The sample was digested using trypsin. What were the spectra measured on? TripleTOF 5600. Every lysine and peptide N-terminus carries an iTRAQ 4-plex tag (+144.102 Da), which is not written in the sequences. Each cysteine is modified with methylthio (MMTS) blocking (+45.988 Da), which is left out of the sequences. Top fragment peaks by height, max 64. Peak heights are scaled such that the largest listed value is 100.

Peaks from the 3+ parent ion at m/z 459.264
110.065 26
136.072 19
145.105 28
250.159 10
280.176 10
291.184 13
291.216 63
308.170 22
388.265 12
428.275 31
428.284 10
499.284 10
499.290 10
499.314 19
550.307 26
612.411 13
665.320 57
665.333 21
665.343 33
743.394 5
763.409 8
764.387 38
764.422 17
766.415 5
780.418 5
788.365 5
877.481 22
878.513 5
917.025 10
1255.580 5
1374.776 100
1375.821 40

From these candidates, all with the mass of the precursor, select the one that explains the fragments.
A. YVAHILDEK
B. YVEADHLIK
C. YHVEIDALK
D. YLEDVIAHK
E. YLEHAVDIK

YLEDVIAHK, listed as D. Matched fragment ions of the b and y series: 2 for A, 2 for B, 2 for C, 9 for D and 3 for E.

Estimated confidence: 0.99
Explained peaks: 250.159 is y(3)^2, 280.176 is a(1), 291.216 is y(1), 308.170 is b(1), 428.275 is y(2), 499.314 is y(3), 550.307 is b(3), 665.333 is b(4), 764.387 is b(5), 877.481 is b(6)